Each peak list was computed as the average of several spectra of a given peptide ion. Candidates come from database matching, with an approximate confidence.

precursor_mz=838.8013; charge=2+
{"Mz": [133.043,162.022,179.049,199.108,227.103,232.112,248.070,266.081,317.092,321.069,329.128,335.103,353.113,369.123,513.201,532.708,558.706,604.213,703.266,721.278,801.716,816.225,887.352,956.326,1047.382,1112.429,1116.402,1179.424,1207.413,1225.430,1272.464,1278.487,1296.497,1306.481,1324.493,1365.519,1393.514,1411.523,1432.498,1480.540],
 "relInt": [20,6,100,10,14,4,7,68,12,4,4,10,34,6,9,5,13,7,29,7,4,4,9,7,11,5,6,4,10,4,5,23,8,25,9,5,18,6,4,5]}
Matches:
* [Acetyl]-TTC[Carbamidomethyl]C[Carbamidomethyl]RPSC[Carbamidomethyl]C[Carbamidomethyl]VSSC[Carbamidomethyl], 99%
PTMs: acetylation on the N-terminus, carbamidomethylation on C3, carbamidomethylation on C4, carbamidomethylation on C8, carbamidomethylation on C9 and carbamidomethylation on C13; Formula: C60H101N21O25S5; Theoretical neutral mass: 1675.5881 Da; Intensity explained: 79%; Order taken from the database: T1-T2, P6-C9
What each peak is: immonium C(cam) = 133.04, y1 = 179.05, b2-H2O = 227.10, y2-H2O = 248.07, y2 = 266.08, int(C[Carbamidomethyl]C[Carbamidomethyl]) = 321.07, y3-H2O = 335.10, y3 = 353.11, b9-H2O++ = 604.21, b5-H2O = 703.27, b5 = 721.28, b7-H2O = 887.35, y8 = 956.33, b8-H2O = 1047.38, y9 = 1112.43, b9-H2O = 1207.41, b9 = 1225.43, y10 = 1272.46, a10 = 1296.50, b10-H2O = 1306.48, b10 = 1324.49, b11-H2O = 1393.51, b11 = 1411.52, y11 = 1432.50, b12-H2O = 1480.54

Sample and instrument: Species sampled: Homo sapiens. The spectra were recorded with HCD fragmentation.